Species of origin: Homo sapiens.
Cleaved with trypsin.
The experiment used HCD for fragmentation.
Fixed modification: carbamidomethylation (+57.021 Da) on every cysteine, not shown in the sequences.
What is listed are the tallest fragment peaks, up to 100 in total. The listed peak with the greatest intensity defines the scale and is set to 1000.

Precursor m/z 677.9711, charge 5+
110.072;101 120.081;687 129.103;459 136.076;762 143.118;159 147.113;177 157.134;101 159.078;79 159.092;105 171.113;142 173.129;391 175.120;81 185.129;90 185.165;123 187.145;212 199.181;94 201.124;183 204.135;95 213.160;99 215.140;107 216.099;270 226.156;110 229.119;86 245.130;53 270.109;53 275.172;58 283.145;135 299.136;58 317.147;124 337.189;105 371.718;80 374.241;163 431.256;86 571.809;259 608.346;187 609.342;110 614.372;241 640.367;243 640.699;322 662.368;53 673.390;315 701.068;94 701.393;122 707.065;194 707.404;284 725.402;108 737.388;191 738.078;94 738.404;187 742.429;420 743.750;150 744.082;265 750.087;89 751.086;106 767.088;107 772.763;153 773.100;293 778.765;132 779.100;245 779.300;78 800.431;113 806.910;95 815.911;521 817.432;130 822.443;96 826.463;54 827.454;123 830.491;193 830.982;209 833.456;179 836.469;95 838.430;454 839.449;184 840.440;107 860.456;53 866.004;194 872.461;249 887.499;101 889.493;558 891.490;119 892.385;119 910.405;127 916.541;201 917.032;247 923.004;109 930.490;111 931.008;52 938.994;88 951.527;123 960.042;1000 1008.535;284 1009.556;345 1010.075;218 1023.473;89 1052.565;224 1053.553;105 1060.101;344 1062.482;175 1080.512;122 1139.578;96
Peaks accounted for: 147.113 [y1], 204.135 [y2], 275.172 [y3], 374.241 [y4], 836.469 [y7], 830.491 [y14²⁺], 866.004 [y15²⁺], 916.541 [y16²⁺], 960.042 [y17²⁺], 640.367 [y17³⁺], 673.390 [y18³⁺], 1060.101 [y19²⁺], 707.065 [y19³⁺], 778.765 [y21³⁺], 226.156 [b2], 614.372 [b5], 742.429 [b6], 371.718 [b6²⁺], 889.493 [b7], 1052.565 [b8], 1139.578 [b9], 129.103 [y1-H2O], 951.527 [y17-NH3²⁺], 725.402 [b6-NH3], 872.461 [b7-NH3], 143.118 [int. VA-CO], 159.078 [int. AS], 171.113 [int. VA], 173.129 [int. TV-CO], 185.165 [int. IV-CO], 201.124 [int. TV], 213.160 [int. IV], 216.099 [int. SQ], 245.130 [int. PF], 299.136 [int. SQT-H2O], 317.147 [int. SQT], 120.081 [immonium F], 136.076 [immonium Y], 159.092 [immonium W], 640.699 [y17³⁺+i], 707.404 [y19³⁺+i], 779.100 [y21³⁺+i]
Best candidate: KPFLQQFYSQTVSTASELRKPIYWIVAGK (confidence 99%)
Mods: none
Elemental formula: C160H245N39O42
Explained intensity: 54%
Bond coverage: 17 of 28
From protein: Syndetin (VPS50, Q96JG6)
Location: 759-787
Taxon: Homo sapiens
Neutral mass: 3384.819 Da
Residues the ladder does not order: K1-P2, F3-Q5, S16-I22, Y23-I25